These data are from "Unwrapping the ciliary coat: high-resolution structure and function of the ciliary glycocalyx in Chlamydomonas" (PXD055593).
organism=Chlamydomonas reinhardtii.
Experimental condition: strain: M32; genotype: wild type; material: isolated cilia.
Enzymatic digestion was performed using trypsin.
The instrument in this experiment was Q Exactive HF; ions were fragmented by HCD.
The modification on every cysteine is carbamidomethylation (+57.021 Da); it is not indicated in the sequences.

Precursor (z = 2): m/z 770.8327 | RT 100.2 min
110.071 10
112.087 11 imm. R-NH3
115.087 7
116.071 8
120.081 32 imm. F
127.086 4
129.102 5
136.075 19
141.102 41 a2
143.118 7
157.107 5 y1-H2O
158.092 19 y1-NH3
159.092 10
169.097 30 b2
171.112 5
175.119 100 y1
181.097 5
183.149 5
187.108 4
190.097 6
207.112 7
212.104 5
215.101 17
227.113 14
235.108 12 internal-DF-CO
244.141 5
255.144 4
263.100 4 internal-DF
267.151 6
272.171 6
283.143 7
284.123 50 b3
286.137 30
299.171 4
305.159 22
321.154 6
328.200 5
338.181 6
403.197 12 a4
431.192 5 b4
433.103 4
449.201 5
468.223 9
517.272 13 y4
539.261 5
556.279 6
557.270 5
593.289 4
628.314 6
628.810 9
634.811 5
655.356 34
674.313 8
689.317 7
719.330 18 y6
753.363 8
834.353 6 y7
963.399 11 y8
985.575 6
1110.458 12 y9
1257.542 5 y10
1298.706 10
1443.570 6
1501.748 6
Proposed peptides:
  PADFFEDSDNLDR (confidence 99%)
Mods: none; Formula: C66H93N17O26; Protein: Calcium-transporting ATPase (CHLRE_12g505350v5, A0A2K3D2Z5); Location: 558-570; Measured neutral mass: 1539.651 Da